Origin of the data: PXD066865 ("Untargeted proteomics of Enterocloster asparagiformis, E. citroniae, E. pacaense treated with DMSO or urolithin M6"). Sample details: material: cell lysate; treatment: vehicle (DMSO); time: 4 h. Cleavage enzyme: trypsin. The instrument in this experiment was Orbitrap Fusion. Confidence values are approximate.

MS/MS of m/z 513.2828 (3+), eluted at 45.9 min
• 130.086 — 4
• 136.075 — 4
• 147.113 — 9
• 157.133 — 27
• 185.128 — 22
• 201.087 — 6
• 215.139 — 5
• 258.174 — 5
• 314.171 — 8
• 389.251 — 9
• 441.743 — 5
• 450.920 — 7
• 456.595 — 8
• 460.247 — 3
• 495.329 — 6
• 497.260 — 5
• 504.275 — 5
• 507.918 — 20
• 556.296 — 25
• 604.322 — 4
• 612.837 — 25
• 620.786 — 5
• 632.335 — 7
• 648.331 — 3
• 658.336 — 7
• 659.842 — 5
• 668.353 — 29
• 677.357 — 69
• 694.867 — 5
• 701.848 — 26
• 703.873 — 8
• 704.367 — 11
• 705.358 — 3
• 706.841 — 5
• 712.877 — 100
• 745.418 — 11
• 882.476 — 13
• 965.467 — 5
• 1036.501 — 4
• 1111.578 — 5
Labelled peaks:
147.113: y1 +K
389.251: y3 +NK
504.275: y4 +D
632.335: y5 +Q
745.418: y6 +L
882.476: y7 +H
441.743: y7 2+
1111.578: y9 +TQ
556.296: y9 2+
612.837: y10 2+ +L
677.357: y11 2+ +E
712.877: y12 2+ +A
185.128: b2 +IA
314.171: b3 +E
130.086: y1-NH3
497.260: y8-NH3 2+
604.322: y10-NH3 2+
668.353: y11-H2O 2+
703.873: y12-H2O 2+
704.367: y12-NH3 2+
157.133: a2
201.087: int AE
215.139: int LT
Candidate peptides:
1) IAELTQHLQDNKK, firm, 99%
Modifications: none
Calculated mass: 1536.8260 Da
Mass error: +0.4 ppm
Matched intensity: 77%
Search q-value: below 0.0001
Protein match: Small ribosomal subunit protein uS15 (rpsO, C0CZS0)
Organism: [Clostridium] asparagiforme
Observed mass: 1536.827 Da
Order not shown by the fragments: T5-Q6, N11-K12